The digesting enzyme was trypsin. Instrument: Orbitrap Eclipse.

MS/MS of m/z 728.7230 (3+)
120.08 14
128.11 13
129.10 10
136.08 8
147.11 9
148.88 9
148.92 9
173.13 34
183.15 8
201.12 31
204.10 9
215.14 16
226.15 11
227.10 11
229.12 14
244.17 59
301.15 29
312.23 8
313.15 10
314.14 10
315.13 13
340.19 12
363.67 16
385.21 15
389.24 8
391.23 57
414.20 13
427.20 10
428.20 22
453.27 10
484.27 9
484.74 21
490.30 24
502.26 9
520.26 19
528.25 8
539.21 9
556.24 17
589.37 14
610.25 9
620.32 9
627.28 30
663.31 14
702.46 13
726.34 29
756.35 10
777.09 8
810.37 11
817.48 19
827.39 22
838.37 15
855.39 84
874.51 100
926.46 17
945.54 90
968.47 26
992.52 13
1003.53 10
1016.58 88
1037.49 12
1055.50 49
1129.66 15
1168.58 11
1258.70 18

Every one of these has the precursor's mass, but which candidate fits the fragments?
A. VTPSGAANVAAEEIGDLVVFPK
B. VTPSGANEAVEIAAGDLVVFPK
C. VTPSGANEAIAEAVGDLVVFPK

(B)
Number of matched b and y ions: 11 for A, 20 for B and 13 for C.

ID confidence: near certain, 99%
Fragment annotation:
147.11,y(1)+
244.17,y(2)+
391.23,y(3)+
490.30,y(4)+
589.37,y(5)+
702.46,y(6)+
817.48,y(7)+
874.51,y(8)+
945.54,y(9)+
1016.58,y(10)+
1129.66,y(11)+
1258.70,y(12)+
992.52,y(20)++
201.12,b(2)+
385.21,b(4)+
756.35,b(8)+
827.39,b(9)+
926.46,b(10)+
1055.50,b(11)+
1168.58,b(12)+
129.10,y(1)-H2O+
226.15,y(2)-H2O+
810.37,b(9)-NH3+
1037.49,b(11)-H2O+
173.13,a(2)+
229.12,int(VE)
313.15,int(PSGA)
315.13,int(ANE)
414.20,int(NEAV)
427.20,int(PSGAN)
556.24,int(PSGANE)
120.08,imm F